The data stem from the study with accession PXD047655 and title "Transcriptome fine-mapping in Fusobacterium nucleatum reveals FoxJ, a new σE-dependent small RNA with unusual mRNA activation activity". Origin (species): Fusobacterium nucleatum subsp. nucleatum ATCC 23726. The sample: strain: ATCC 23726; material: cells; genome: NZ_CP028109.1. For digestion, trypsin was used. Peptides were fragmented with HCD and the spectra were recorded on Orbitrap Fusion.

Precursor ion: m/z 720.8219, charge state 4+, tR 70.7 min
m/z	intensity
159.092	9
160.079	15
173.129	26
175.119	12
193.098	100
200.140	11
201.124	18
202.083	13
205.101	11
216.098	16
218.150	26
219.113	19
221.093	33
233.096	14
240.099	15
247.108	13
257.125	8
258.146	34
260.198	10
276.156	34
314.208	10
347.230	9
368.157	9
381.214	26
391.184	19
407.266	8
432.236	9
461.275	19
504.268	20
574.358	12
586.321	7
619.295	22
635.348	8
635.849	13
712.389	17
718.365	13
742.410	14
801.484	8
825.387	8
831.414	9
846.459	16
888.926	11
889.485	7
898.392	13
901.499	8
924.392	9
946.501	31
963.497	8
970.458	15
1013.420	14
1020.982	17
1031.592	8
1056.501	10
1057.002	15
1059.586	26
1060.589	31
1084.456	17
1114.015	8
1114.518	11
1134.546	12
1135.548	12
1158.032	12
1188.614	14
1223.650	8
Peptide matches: {"GYMTNSDATYDAMRN[+0.9840]NIDKVDIDEK": "55%", "GYMTNSDATYDAMRNN[+0.9840]IDKVDIDEK": "40%"}
Precursor neutral mass: 2879.258 Da
Ions assigned for the first candidate:
mz,ion
276.156,y(2)
391.184,y(3)
504.268,y(4)
619.295,y(5)
718.365,y(6)
846.459,y(7)
1188.614,y(10)
831.414,y(14)++
888.926,y(15)++
970.458,y(16)++
1020.982,y(17)++
1056.501,y(18)++
1114.015,y(19)++
221.093,b(2)
258.146,y(2)-H2O
193.098,a(2)
1057.002,y(18)++ M+1
1114.518,y(19)++ M+1